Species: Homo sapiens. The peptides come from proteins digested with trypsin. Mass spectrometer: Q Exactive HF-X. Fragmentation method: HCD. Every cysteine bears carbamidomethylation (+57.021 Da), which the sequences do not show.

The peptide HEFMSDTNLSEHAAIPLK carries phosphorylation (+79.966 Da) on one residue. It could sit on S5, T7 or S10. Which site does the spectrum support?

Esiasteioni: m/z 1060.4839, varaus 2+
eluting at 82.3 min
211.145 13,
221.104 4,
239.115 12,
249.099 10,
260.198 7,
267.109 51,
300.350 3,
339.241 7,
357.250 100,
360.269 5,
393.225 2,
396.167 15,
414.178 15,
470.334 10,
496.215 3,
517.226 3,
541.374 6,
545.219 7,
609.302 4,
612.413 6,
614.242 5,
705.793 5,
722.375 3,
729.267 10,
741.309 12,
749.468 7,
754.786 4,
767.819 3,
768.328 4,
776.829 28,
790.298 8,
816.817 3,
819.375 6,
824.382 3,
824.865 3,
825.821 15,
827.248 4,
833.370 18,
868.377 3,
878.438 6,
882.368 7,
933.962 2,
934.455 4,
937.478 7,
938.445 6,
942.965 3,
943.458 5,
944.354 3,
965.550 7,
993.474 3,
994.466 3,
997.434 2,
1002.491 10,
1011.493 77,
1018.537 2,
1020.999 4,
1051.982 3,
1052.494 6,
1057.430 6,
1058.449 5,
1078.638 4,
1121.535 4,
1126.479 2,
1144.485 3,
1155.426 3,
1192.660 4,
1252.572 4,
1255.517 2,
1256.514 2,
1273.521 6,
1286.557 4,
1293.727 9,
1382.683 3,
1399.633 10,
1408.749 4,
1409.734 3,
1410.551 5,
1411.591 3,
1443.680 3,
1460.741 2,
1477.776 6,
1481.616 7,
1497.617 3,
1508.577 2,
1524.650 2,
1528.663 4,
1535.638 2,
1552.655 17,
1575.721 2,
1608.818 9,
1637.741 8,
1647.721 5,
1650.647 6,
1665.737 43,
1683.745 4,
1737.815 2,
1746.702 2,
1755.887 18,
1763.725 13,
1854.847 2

Answer: S5 (HEFMS(+79.97)DTNLSEHAAIPLK). With the modification on S5 there is a fit to b6 at 827.248, y12 at 1293.727 and y13 at 1408.749; with it on T7 there is not. There is a fit between y9 at 965.550, y11 at 1192.660 and y12 at 1293.727 and S5, and none between y9 at 965.550, y11 at 1192.660 and y12 at 1293.727 and S10.

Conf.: high, 99%
Assigned peaks:
260.198 y2
357.250 y3
470.334 y4
541.374 y5
612.413 y6
749.468 y7
965.550 y9
1078.638 y10
1192.660 y11
1293.727 y12
1408.749 y13
1575.721 y14
267.109 b2
414.178 b3
545.219 b4
827.248 b6
1155.426 b9
1508.577 b12
754.786 b12++
790.298 b13++
1650.647 b14
825.821 b14++
1763.725 b15
882.368 b15++
339.241 y3-H2O
1477.776 y14-H3PO4
1608.818 y15-H3PO4
1755.887 y16-H3PO4
878.438 y16-H3PO4++
942.965 y17-H3PO4++
249.099 b2-H2O
396.167 b3-H2O
614.242 b5-H3PO4
729.267 b6-H3PO4
944.354 b8-H3PO4
1057.430 b9-H3PO4
1144.485 b10-H3PO4
1273.521 b11-H3PO4
1410.551 b12-H3PO4
705.793 b12-H3PO4++
1481.616 b13-H3PO4
741.309 b13-H3PO4++
1552.655 b14-H3PO4
776.829 b14-H3PO4++
816.817 b14-H2O++
1665.737 b15-H3PO4
1746.702 b15-NH3
833.370 b15-H3PO4++
938.445 b17-H3PO4++
239.115 a2
517.226 a4
1011.493 prec-H3PO4++
1051.982 prec-NH3++
211.145 internal IP
393.225 internal HAAI